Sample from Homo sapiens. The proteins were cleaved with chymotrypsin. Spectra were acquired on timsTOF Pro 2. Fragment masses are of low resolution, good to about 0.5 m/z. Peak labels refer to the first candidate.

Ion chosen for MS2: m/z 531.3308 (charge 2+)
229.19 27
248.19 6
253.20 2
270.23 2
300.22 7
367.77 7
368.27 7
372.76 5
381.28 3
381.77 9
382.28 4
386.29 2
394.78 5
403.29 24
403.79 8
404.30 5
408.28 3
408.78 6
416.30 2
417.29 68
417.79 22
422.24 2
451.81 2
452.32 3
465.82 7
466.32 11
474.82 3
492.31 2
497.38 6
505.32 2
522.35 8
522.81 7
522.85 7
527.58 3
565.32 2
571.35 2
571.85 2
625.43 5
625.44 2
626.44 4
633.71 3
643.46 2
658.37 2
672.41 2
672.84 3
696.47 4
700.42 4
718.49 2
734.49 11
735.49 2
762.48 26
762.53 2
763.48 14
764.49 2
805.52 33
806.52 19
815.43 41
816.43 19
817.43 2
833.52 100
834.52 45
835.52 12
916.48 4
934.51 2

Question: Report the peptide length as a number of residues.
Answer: The peptide has 9 residues.

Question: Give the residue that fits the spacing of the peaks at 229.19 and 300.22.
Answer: For a gap of 71.03, the match is alanine (A), with residue mass 71.04.

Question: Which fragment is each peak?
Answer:
229.19  y2 +PL
300.22  y3 +A
565.32  y5 +QH
270.23  b2 +IR
497.38  b4 +KV
625.43  b5 +Q
762.48  b6 +H
381.77  b6++
833.52  b7 +A
417.29  b7++
253.20  b2-NH3
381.28  b3-NH3
815.43  b7-H2O
734.49  a6
816.43  b7-H2O iso1
834.52  b7 iso1

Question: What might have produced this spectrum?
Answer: {"IRKVQHAPL": 0.99}

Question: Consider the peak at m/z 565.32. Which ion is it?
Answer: Ion: y5. m/z: 565.32. Corresponds to the last 5 residues (QHAPL), charge 1+.

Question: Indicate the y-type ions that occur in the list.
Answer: y2, y3 and y5.

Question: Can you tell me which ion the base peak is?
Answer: The peak at m/z 833.52 is the ion b7, which here means the first 7 residues (IRKVQHA), charge 1+.